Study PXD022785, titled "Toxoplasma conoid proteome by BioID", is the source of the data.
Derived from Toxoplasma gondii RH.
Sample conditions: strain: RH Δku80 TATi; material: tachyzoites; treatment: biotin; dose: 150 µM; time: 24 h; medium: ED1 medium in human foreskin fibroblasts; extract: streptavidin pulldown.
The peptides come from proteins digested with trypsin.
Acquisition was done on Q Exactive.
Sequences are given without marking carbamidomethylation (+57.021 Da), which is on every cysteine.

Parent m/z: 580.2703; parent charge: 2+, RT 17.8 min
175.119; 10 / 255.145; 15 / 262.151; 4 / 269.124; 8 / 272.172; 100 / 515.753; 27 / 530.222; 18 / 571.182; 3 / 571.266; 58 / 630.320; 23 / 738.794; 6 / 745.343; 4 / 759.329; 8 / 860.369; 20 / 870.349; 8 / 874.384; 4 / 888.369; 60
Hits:
#1 EREDTQEPR (confidence 99%)
Molecular formula: C45H74N16O20
Mass error: -0.4 ppm
Cleavages seen: 7 of 8
Order not shown by the fragments: T5-Q6
Peak annotations: 272.172: y2, 888.369: b7, 571.266: precursor-18^2, 515.753: y8^2, 630.320: y5, 860.369: a7, 530.222: b4, 255.145: y2-17, 175.119: y1, 870.349: b7-18, 759.329: b6, 269.124: b2-17, 745.343: y6, 874.384: y7